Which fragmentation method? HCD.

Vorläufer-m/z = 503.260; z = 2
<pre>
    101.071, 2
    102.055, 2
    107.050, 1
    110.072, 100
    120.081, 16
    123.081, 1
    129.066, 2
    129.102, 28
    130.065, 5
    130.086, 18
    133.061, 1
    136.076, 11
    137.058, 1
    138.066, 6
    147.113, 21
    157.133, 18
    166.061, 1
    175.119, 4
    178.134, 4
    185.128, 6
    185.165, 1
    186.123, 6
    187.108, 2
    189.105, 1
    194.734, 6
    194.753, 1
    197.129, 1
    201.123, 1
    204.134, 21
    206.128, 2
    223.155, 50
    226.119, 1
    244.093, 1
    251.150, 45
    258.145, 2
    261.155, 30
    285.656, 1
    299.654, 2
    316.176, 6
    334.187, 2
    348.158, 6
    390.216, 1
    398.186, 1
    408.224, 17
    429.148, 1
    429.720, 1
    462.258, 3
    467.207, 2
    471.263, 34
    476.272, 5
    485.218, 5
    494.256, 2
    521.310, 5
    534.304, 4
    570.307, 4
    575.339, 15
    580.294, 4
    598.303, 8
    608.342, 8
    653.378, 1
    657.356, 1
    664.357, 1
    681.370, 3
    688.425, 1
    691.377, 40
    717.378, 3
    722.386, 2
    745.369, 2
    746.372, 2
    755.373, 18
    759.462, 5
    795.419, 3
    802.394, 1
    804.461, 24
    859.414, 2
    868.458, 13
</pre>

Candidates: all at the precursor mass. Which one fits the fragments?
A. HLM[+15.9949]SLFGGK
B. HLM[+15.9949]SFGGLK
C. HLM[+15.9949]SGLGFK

A (HLM[+15.9949]SLFGGK).

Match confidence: 0.90
Explained peaks: imm H at 110.072 | imm F at 120.081 | y1-H2O+ at 129.102 | y1-NH3+ at 130.086 | y1+ at 147.113 | y2-H2O+ at 186.123 | y2-NH3+ at 187.108 | int SL at 201.123 | y2+ at 204.134 | a2+ at 223.155 | b2+ at 251.150 | y3+ at 261.155 | b5++ at 299.654 | b3-CH4SO+ at 334.187 | int LM[+15.9949]S at 348.158 | y4-H2O+ at 390.216 | b3+ at 398.186 | y4+ at 408.224 | b4-H2O+ at 467.207 | precursor-CH4SO++ at 471.263 | b4+ at 485.218 | precursor-H2O++ at 494.256 | y5+ at 521.310 | b5-CH4SO+ at 534.304 | a5+ at 570.307 | b5-H2O+ at 580.294 | b5+ at 598.303 | y6+ at 608.342 | b6-CH4SO+ at 681.370 | y7-CH4SO+ at 691.377 | a6+ at 717.378 | b6+ at 745.369 | y7+ at 755.373 | b8-CH4SO+ at 795.419 | b7+ at 802.394 | y8-CH4SO+ at 804.461 | b8+ at 859.414 | y8+ at 868.458